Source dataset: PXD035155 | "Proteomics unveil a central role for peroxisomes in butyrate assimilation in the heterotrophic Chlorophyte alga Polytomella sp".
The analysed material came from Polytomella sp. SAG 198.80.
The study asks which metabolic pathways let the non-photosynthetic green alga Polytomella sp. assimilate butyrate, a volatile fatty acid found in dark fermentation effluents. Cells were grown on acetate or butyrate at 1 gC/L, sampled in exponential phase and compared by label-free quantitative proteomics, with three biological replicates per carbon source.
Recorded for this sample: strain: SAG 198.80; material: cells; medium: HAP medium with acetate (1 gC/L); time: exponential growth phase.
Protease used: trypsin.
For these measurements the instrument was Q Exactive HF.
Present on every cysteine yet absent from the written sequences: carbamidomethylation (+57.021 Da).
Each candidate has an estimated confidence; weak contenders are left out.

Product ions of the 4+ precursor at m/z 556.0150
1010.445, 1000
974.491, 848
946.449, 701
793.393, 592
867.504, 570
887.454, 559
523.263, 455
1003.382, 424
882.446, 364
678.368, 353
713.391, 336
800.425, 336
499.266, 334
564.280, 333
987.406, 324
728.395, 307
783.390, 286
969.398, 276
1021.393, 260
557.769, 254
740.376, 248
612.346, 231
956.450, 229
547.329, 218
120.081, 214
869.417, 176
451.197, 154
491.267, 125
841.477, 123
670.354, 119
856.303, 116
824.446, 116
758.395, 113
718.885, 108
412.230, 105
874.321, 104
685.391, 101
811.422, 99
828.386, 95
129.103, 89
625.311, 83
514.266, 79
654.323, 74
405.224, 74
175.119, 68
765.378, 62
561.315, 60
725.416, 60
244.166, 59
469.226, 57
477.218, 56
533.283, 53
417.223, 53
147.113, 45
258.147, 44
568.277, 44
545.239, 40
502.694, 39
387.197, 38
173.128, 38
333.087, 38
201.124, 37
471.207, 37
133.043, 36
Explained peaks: {"y1": 147.113, "y3": 412.230, "y4": 499.266, "y5": 612.346, "y6": 713.391, "y7": 800.425, "y8": 887.454, "y9": 974.491, "b10": 1021.393, "y1-H2O": 129.103, "y2-NH3": 258.147, "y18-H2O(2+)": 956.450, "b10-H2O": 1003.382, "imm. F": 120.081}
Sequence: FGSESHDSSSLLSSSTLSHQK (90%)
Modified residues: none
Formula: C92H145N27O37
Precursor error: +0.6 ppm
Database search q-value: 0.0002
From protein: Alpha,alpha-trehalose-phosphate synthase (UDP-forming) (PPAR00522_LOCUS19753, A0A7S0VJU0)
Neutral mass: 2220.031 Da